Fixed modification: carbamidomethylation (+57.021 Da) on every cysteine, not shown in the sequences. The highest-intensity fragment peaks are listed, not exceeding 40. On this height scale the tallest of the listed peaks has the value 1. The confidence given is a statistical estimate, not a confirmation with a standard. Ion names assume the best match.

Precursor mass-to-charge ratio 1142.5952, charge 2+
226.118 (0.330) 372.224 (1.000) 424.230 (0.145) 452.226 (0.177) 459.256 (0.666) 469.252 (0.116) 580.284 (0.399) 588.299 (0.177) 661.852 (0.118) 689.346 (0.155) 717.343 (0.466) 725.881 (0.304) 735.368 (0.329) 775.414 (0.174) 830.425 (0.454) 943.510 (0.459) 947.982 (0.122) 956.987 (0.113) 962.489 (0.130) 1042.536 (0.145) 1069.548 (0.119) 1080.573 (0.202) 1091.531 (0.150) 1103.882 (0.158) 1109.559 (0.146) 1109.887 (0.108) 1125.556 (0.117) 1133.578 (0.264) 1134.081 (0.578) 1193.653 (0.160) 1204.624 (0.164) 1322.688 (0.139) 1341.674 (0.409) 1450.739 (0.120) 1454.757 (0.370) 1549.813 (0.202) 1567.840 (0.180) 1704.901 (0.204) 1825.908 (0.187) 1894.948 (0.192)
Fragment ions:
mz,ion
372.224,y3
459.256,y4
588.299,y5
735.368,y6
962.489,y8
1091.531,y9
1204.624,y10
1341.674,y11
1454.757,y12
1567.840,y13
1704.901,y14
1042.536,y17^2+
452.226,b4
580.284,b5
717.343,b6
830.425,b7
943.510,b8
1080.573,b9
1193.653,b10
1322.688,b11
661.852,b11^2+
1450.739,b12
725.881,b12^2+
1549.813,b13
775.414,b13^2+
1825.908,b15
956.987,b16^2+
1069.548,b18^2+
1894.948,b16-H2O
947.982,b16-H2O^2+
424.230,a4
689.346,a6
1133.578,p-H2O^2+
1134.081,p-NH3^2+
226.118,int PQ
Candidate: TVNHQHIIHLEQVFESPQK (prob. 99%)
Chemical formula: C102H158N30O30 | Precursor mass error: -0.1 ppm | Share of listed intensity explained: 94% | From protein: Serine/threonine-protein kinase 33 (Stk33, Q924X7) | Protein positions: 164-182 | Taxon: Mus musculus | Observed mass: 2283.176 Da

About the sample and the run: The sample material stems from Mus musculus. Experimental condition: material: chromatoid body from testis; genotype: control (Smg6 floxed, Ngn3-Cre negative); extract: DDX4 immunoprecipitation (chromatoid body isolation). Digestion: trypsin. The measurements used LTQ Orbitrap Elite as the mass spectrometer and HCD for fragmentation.